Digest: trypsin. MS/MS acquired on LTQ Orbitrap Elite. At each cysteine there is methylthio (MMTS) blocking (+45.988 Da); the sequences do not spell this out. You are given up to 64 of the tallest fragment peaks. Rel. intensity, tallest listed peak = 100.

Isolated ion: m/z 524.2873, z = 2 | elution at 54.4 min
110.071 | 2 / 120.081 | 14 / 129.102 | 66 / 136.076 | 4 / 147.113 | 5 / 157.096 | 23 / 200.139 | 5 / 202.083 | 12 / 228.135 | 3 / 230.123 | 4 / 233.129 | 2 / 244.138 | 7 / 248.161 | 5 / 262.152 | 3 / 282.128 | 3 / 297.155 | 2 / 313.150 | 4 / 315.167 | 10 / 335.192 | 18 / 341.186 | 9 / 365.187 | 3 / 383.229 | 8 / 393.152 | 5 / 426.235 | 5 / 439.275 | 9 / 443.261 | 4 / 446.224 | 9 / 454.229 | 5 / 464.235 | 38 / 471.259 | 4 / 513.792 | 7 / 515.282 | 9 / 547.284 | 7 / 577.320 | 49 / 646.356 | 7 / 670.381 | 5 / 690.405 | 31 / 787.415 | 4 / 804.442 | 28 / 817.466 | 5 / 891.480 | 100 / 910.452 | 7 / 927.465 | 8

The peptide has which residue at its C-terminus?
Lysine, K.

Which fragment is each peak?
y1 +K 147.11, y2 +T 248.16, y3 +S 335.19, y4 +E 464.24, y5 +I 577.32, y6 +L 690.41, y7 +N 804.44, y8 +S 891.48, b2 +GV 157.10, b5 +SNL 471.26, y4-H2O 446.22, y7-NH3 787.42, b5-NH3 454.23, a2 129.10, a5 443.26, prec-H2O++ 515.28, internal-NL-CO 200.14, internal-SN 202.08, internal-NL 228.14, internal-SNL-H2O 297.16, internal-SNL 315.17

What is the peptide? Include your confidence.
GVSNLIESTK
Estimated confidence: 99%
Close rivals: none found

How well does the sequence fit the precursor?
By calculation the m/z is 524.2877, which means an error of -0.7 ppm.

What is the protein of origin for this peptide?
Uncharacterized protein (POCTA_138.1.T1560028, A0A8S1YLJ1, Paramecium octaurelia), residues 982 to 991; number of other genes with the same peptide: 2.

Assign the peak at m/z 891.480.
The peak at m/z 891.480 is assigned to y8, which represents the last 8 residues (SNLIESTK), charge 1+.